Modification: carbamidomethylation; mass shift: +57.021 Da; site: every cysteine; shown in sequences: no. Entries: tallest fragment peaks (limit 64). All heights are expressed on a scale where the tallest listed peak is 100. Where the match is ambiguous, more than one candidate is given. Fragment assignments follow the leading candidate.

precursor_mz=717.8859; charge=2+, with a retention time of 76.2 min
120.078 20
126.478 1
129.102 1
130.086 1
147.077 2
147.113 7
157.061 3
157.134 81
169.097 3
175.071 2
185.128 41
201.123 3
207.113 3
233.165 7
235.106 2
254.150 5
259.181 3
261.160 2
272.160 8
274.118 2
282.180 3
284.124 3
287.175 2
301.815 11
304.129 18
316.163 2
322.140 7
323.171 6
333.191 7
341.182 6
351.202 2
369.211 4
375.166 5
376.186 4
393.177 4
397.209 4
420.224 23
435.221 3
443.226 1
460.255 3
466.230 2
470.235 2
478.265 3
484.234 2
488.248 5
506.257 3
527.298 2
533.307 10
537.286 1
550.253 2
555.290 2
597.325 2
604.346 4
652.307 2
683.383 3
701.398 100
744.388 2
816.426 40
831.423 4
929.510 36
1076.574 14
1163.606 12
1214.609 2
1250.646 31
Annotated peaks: imm. F 120.078, y1-H2O 129.102, y1-NH3 130.086, internal-SS-CO 147.077, y1 147.113, internal-SS-H2O 157.061, a2 157.134, internal-PA 169.097, internal-SS 175.071, b2 185.128, internal-IS 201.123, internal-SF-CO 207.113, internal-FI-CO 233.165, internal-SF 235.106, b3-H2O 254.150, internal-FI 261.160, b3 272.160, internal-SW 274.118, internal-PAL 282.180, internal-DPA 284.124, internal-SSF-H2O 304.129, y2-NH3 316.163, internal-SSF 322.140, y2 333.191, b4-H2O 341.182, y6²⁺ 351.202, internal-PALS 369.211, internal-FID 376.186, internal-IDPA 397.209, y3 420.224, internal-ISSF 435.221, a5 478.265, b5-H2O 488.248, b5 506.257, y4 533.307, internal-PALSW 555.290, y5 604.346, y6-H2O 683.383, y6 701.398, y7 816.426, b8 831.423, y8 929.510, y9 1076.574, y10 1163.606, y11 1250.646
Call: AISSFIDPALSWK
Posterior probability: 99%
Elemental formula: C68H103N15O19
Calculated monoisotopic mass: 1433.7555 Da
Precursor error: +1.2 ppm
Matched intensity: 91%
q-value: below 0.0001
Protein match: L-lactate dehydrogenase (cytochrome) (SMACR_00944, A0A8S8ZPE8)
Organism: Sordaria macrospora
Measured neutral mass: 1433.757 Da

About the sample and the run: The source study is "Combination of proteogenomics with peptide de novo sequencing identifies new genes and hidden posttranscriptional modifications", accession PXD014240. Derived from Sordaria macrospora. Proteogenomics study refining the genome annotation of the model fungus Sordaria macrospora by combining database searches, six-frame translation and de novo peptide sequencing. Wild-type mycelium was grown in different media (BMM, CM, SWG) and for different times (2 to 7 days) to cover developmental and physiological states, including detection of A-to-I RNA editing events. Experimental condition: strain: R19027 (wild type); genotype: wild type; genome: PRJNA391581; material: mycelium; time: 7 days; medium: BMM liquid medium; method: trypsin digestion, pH 8. The proteins had been digested by trypsin.